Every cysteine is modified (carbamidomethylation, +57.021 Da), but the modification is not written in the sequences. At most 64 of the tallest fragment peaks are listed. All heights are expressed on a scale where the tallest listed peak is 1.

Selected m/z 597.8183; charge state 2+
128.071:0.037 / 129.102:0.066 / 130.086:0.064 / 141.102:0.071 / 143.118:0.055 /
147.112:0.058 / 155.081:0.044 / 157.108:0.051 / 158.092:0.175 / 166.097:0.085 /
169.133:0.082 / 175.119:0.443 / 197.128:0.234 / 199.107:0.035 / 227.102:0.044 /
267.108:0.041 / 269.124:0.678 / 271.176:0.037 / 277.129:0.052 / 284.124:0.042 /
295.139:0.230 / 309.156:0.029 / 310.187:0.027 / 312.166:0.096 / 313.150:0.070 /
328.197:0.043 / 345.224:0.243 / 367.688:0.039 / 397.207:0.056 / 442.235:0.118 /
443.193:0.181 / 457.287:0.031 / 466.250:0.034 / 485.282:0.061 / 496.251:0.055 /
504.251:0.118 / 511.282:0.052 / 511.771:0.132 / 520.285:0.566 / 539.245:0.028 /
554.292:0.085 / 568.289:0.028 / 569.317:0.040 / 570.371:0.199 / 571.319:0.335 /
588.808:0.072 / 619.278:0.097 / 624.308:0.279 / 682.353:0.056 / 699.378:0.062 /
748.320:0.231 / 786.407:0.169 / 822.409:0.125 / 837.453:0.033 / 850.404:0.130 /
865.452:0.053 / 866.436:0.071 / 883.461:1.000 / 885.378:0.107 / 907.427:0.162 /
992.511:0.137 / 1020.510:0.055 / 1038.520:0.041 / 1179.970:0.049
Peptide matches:
1) [Delta:H(2)C(2)]-ERPSQPEGLR [good, 85%]
2) other [speculative, 15%]
Mods: an acetaldehyde adduct on the N-terminus
Error: +5.7 ppm
Explained intensity: 65%
Protein match: Eukaryotic translation initiation factor 4 gamma 1 (EIF4G1, Q04637)
Organism: Homo sapiens
Precursor neutral mass: 1193.622 Da
Order not shown by the fragments: P6-E7
Ions assigned:
| m/z | ion |
|---|---|
| 128.071 | a1 |
| 157.108 | y1-H2O |
| 158.092 | y1-NH3 |
| 175.119 | y1 |
| 199.107 | int PE-CO |
| 227.102 | int PE |
| 271.176 | y2-NH3 |
| 284.124 | int PEG |
| 295.139 | b2-NH3 |
| 312.166 | b2 |
| 313.150 | int PSQ |
| 328.197 | y3-NH3 |
| 345.224 | y3 |
| 397.207 | int PEGL |
| 442.235 | y8++ |
| 496.251 | b4 |
| 511.282 | y9-H2O++ |
| 511.771 | y9-NH3++ |
| 520.285 | y9++ |
| 539.245 | int PSQPE |
| 554.292 | y5-NH3 |
| 571.319 | y5 |
| 588.808 | p-H2O++ |
| 624.308 | b5 |
| 682.353 | y6-NH3 |
| 699.378 | y6 |
| 786.407 | y7 |
| 822.409 | a7 |
| 850.404 | b7 |
| 865.452 | y8-H2O |
| 866.436 | y8-NH3 |
| 883.461 | y8 |
| 907.427 | b8 |
| 992.511 | a9 |
| 1020.510 | b9 |

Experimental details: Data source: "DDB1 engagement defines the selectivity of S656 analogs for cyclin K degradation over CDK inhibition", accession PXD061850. Source species: Homo sapiens. Sample conditions: strain: OCI-AML5; material: cells. Proteins were digested with trypsin. Acquisition: HCD on Q Exactive HF.